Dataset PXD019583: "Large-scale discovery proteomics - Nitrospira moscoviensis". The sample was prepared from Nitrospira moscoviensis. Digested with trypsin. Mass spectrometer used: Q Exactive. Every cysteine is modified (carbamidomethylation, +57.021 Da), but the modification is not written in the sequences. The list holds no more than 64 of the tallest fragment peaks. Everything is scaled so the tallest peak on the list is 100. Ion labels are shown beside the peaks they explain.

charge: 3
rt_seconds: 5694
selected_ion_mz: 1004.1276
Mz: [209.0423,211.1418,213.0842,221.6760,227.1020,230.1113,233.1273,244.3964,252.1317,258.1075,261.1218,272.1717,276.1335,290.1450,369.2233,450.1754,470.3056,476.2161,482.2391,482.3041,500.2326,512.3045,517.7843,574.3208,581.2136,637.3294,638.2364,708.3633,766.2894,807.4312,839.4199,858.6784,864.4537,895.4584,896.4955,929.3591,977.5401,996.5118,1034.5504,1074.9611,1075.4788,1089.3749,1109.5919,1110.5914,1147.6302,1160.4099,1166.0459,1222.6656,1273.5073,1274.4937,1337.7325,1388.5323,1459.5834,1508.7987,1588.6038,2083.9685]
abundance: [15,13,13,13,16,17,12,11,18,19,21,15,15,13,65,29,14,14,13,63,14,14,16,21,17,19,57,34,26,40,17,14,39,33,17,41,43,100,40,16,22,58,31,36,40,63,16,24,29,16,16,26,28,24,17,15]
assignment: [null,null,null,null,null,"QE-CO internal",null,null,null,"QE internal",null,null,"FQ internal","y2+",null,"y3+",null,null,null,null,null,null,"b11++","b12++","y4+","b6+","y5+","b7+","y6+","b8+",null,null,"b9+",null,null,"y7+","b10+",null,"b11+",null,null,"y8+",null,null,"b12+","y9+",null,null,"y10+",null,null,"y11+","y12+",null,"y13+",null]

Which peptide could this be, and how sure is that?
SLIHGEAVGIGLFQEADLACYQGMCDR (very strong)

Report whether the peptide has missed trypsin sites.
No missed sites.

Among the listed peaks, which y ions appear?
y2, y3, y4, y5, y6, y7, y8, y9, y10, y11, y12 and y13.

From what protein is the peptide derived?
3-dehydroquinate synthase (aroB, A0A0K2G9M9), residues 265 to 291.